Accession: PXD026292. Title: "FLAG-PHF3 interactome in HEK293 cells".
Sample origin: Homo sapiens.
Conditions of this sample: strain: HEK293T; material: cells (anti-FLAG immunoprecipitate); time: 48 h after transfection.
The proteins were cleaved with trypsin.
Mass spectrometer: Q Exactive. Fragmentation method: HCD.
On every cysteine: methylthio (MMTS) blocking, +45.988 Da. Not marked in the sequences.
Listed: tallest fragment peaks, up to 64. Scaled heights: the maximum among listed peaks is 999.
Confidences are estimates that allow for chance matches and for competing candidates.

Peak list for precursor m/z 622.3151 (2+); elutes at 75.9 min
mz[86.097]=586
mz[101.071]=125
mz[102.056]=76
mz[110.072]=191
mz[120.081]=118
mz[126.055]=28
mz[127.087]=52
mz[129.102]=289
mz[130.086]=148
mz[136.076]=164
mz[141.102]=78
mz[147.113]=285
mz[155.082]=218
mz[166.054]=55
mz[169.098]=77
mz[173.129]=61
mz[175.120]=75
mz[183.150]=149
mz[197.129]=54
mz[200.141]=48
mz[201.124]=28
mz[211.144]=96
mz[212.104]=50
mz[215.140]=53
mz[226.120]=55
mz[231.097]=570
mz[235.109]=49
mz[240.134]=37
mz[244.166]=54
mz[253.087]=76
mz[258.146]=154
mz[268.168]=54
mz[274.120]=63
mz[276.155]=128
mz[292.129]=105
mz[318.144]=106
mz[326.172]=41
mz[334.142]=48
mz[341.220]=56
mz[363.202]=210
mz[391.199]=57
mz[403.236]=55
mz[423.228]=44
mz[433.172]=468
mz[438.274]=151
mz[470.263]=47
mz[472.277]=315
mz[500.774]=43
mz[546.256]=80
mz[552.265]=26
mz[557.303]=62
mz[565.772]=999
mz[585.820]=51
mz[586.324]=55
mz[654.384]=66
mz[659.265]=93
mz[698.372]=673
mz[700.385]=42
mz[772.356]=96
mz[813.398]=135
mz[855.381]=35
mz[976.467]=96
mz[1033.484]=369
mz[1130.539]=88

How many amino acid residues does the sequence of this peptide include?
The peptide has 11 residues.

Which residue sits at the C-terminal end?
Lysine [K].

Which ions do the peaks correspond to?
86.097 is imm(L/I); 102.056 is imm(E); 127.087 is internal PG-CO; 129.102 is y1-H2O+; 130.086 is y1-NH3+; 136.076 is imm(Y); 147.113 is y1+; 155.082 is internal PG; 183.150 is a2+; 197.129 is internal PV; 211.144 is b2+; 258.146 is y2-H2O+; 268.168 is b3+; 276.155 is y2+; 318.144 is internal PGY; 326.172 is internal EPV; 433.172 is internal PGYD; 472.277 is y4+; 546.256 is b5+; 552.265 is internal PEPVE; 565.772 is y10++; 659.265 is internal PGYDPE; 698.372 is y6+; 772.356 is b7+; 813.398 is y7+; 976.467 is y8+; 1033.484 is y9+; 1130.539 is y10+

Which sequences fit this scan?
IPGYDPEPVEK (confident, 99%)